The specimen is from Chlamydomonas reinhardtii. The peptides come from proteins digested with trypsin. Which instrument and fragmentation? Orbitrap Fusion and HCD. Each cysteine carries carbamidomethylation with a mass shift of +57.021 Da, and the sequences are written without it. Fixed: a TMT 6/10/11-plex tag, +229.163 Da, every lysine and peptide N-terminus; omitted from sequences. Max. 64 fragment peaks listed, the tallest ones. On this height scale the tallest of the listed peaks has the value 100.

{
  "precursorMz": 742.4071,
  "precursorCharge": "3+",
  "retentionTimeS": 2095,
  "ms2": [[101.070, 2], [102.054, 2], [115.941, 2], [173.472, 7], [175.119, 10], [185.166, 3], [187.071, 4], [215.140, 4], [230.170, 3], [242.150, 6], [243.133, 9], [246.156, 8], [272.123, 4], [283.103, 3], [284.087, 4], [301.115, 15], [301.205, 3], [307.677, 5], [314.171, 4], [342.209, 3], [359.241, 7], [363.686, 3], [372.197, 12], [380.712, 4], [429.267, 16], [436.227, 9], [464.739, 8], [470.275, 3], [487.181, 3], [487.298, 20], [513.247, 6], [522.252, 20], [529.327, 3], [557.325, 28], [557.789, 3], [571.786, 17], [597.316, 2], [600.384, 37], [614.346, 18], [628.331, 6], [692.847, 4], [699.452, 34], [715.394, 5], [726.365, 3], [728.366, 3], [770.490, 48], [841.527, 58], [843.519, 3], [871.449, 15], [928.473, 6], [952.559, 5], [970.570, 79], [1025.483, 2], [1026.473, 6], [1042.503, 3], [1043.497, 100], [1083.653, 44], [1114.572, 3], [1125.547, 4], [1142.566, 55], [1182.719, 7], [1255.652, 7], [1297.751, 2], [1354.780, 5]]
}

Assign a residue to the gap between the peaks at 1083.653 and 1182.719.
Difference 99.066, in line with valine (V) (residue mass 99.068).

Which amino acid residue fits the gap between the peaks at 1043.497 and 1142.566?
Delta = 99.069; match: valine (V) (residue mass 99.068).

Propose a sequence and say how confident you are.
AQQGEQGDVIEAAVLQLAR (99%)

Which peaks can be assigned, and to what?
immonium Q 101.07 | immonium E 102.05 | y1 175.12 | internal-GE 187.07 | internal-IE-CO 215.14 | intact tag 230.17 | internal-LQ 242.15 | internal-IE 243.13 | y2 246.16 | internal-GDV 272.12 | internal-QGD 301.12 | b1 301.21 | internal-IEA 314.17 | y3 359.24 | b2 429.27 | y4-NH3 470.28 | y4 487.30 | a3 529.33 | b3 557.33 | b4-NH3 597.32 | y5 600.38 | b4 614.35 | y6 699.45 | b5-NH3 726.37 | y7 770.49 | y8 841.53 | b6 871.45 | b7 928.47 | y9-H2O 952.56 | y9 970.57 | b8-H2O 1025.48 | b8-NH3 1026.47 | b8 1043.50 | y10 1083.65 | a9 1114.57 | b9-NH3 1125.55 | b9 1142.57 | y11 1182.72 | b10 1255.65 | y12 1297.75 | y13 1354.78